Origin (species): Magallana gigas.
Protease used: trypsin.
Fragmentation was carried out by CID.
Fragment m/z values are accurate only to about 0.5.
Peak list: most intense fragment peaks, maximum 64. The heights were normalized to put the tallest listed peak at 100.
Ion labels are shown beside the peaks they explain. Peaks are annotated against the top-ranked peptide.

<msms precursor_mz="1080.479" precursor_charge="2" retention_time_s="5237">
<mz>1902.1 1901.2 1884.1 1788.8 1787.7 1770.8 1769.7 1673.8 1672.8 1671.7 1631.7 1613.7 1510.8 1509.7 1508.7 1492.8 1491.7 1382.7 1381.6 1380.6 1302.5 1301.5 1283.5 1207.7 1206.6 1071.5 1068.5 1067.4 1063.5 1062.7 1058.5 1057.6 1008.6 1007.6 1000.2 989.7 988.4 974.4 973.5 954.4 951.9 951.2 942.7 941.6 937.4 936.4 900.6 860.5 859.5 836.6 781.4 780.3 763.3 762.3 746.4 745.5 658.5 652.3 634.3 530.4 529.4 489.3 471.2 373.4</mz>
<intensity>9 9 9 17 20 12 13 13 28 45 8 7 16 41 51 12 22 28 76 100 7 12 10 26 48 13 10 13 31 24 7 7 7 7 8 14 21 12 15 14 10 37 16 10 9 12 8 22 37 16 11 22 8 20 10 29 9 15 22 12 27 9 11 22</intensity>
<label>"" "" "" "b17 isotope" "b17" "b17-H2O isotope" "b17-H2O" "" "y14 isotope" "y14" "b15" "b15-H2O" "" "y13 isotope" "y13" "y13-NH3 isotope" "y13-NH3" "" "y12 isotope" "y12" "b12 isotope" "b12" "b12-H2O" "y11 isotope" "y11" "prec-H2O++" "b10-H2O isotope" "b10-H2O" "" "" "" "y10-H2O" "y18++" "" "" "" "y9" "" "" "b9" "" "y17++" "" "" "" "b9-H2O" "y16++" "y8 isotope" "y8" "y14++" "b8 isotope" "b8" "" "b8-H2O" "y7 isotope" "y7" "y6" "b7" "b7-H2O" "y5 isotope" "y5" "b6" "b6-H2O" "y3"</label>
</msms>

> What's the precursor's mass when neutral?
It is 2158.943 Da, since (m/z − 1.00728) × 2 gives that value.

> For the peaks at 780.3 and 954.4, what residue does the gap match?
The observed gap, 174.1, agrees with the residue mass of cysteine (C) with propionamide, 174.0.

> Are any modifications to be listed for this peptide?
Yes: propionamide on C9.

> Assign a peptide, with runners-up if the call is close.
GSDTGAYQC[+71.0371]MSENSEGVLLK (good)

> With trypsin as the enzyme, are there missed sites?
The peptide contains none.

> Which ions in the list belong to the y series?
y3, y5, y6, y7, y8, y9, y11, y12, y13, y14, y16, y17 and y18.